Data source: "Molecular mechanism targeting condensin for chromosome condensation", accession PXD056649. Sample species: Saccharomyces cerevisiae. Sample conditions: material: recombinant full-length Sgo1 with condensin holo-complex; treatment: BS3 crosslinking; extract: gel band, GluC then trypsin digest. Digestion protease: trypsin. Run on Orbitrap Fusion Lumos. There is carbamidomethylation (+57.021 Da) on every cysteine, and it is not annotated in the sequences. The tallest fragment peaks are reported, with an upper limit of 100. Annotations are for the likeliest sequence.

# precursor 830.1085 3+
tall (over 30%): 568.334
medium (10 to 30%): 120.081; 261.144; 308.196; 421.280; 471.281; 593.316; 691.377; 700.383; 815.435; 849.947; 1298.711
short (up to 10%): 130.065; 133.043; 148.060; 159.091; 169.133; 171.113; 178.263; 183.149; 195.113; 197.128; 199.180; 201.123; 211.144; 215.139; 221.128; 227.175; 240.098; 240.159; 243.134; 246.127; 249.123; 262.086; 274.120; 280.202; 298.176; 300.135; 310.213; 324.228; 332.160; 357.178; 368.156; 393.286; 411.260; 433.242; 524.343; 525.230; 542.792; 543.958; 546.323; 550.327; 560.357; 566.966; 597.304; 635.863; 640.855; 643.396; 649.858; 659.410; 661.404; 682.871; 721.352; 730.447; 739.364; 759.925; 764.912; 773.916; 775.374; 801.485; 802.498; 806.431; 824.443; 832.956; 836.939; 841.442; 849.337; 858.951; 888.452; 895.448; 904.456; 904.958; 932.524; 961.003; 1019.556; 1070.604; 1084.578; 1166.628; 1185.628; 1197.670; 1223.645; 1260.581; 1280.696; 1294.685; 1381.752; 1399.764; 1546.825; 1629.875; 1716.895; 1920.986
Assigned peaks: y1 = 148.060; y2 = 261.144; y4 = 471.281; y5 = 568.334; y7 = 841.442; b3 = 298.176; b4 = 411.260; b5 = 524.343; b6 = 661.404; b10 = 1070.604; b11 = 1185.628; b11²⁺ = 593.316; b12 = 1298.711; b12²⁺ = 649.858; b13 = 1399.764; b13²⁺ = 700.383; b14 = 1546.825; b14²⁺ = 773.916; b15²⁺ = 824.443; b16²⁺ = 904.456; b17 = 1920.986; b17²⁺ = 961.003; y2-H2O = 243.134; y5-H2O = 550.327; b6-H2O = 643.396; b12-H2O = 1280.696; b12-H2O²⁺ = 640.855; b13-H2O = 1381.752; b13-H2O²⁺ = 691.377; b14-H2O²⁺ = 764.912; b15-H2O = 1629.875; b15-H2O²⁺ = 815.435; b16-H2O²⁺ = 895.448; a2 = 171.113; internal PV-CO = 169.133; internal IP-CO = 183.149; internal PP = 195.113; internal PV = 197.128; internal LI-CO = 199.180; internal IP = 211.144; internal IT = 215.139; internal TF-CO = 221.128; internal LI = 227.175; internal CI-CO = 246.127; internal TF = 249.123; internal TC = 262.086; internal CI = 274.120; internal IPP = 308.196; internal PVL = 310.213; internal PIL = 324.228; internal QDI = 357.178; internal IPPI = 421.280; internal PPSQD = 525.230; internal PVLIH = 560.357; imm F = 120.081; imm C(cam) = 133.043; b16²⁺ 13C = 904.958
Candidates, best first: {"TPVLIHPPSQDITFTCIPPILE": 0.99}
Mods: only the fixed ones
Chemical formula: C115H182N26O33S
Monoisotopic mass: 2487.3083 Da
Precursor mass error: -1.9 ppm
Bond coverage: 15 of 21
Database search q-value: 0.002
Termini: one end was not made by the enzyme
Residues the ladder does not order: T1-V3, P7-Q10, P19-I20